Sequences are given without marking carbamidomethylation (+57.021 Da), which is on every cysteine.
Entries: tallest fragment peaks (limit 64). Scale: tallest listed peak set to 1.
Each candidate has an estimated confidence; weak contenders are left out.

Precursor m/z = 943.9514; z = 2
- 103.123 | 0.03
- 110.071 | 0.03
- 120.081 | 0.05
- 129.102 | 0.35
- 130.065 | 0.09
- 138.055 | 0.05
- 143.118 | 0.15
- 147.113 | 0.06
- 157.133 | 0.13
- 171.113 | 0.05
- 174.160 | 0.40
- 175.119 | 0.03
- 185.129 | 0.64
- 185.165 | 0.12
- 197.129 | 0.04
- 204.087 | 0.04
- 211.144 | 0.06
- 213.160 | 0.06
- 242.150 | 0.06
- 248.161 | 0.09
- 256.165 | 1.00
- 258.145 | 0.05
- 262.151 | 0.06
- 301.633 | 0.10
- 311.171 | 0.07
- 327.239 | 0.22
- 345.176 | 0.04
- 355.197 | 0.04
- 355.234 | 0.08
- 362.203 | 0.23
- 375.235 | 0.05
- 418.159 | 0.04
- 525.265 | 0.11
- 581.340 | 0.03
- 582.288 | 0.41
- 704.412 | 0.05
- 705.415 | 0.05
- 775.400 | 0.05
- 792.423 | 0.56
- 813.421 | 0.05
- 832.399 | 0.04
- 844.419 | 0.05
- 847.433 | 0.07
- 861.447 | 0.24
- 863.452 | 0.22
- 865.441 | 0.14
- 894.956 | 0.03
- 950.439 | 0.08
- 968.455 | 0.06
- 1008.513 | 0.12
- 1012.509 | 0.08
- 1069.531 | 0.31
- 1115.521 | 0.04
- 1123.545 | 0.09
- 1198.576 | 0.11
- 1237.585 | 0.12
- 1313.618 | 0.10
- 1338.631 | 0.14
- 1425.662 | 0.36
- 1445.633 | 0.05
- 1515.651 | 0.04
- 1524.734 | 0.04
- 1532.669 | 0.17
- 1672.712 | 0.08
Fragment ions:
120.081,Imm-F
129.102,y(1)-H2O
147.113,y(1)
157.133,a(2)
185.129,b(2)
242.150,int AAV
248.161,y(2)
256.165,b(3)
258.145,int AVS
327.239,a(4)
345.176,y(3)-NH3
355.234,b(4)
362.203,y(3)
418.159,int STND
525.265,y(4)
582.288,y(5)
950.439,y(8)-H2O
968.455,y(8)
1115.521,y(9)
1445.633,y(12)
1515.651,y(13)-NH3
1532.669,y(13)
Shortlist:
* IAAVSTNDFCP[Oxidation]LGYNTK (55%)

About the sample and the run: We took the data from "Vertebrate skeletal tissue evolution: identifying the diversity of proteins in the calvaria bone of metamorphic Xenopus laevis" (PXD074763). This sample is of Xenopus laevis origin. The sample: material: calvaria bone (frontoparietal); time: stage NF60 (metamorphic tadpole). The proteins were cleaved with trypsin. Spectra were acquired on Q Exactive HF-X. The software merged each recognised isotope cluster into one peak at charge 1.